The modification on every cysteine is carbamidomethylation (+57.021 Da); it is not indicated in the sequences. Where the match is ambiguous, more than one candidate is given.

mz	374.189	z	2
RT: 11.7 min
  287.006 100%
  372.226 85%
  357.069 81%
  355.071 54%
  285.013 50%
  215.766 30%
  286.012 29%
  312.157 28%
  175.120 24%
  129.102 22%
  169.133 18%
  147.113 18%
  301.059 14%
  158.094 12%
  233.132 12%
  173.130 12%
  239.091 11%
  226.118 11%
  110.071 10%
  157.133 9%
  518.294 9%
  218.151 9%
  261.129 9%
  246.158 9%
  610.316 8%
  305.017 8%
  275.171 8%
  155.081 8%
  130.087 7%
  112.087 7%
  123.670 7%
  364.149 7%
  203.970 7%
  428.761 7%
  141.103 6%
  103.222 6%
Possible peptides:
  M[Oxidation]LDPGAK, 99%
Molecular formula: C31H54N8O11S
Calculated mass: 746.3633 Da
Explained intensity: 26%
Backbone bonds with an ion: 5 of 6
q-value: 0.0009
Source protein: Putative phthiocerol dimycocerosate transporter LppX (lppX, P9WK65)
Species: Mycobacterium tuberculosis
Neutral mass: 746.363 Da
Residues the ladder does not order: M1-L2
Fragment assignments: 147.113 y1+ | 218.151 y2+ | 275.171 y3+ | 372.226 y4+ | 261.129 b2+ | 129.102 y1-H2O+ | 130.087 y1-NH3+ | 312.157 b3-CH4SO+ | 233.132 a2+

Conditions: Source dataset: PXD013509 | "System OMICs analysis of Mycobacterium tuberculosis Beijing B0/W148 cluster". Organism: Mycobacterium tuberculosis. Sample details: material: cells; medium: Middlebrook 7H9 with OADC; extract: whole-cell lysate, in-gel trypsin digest. Digestion enzyme: trypsin. Instrument | Q Exactive.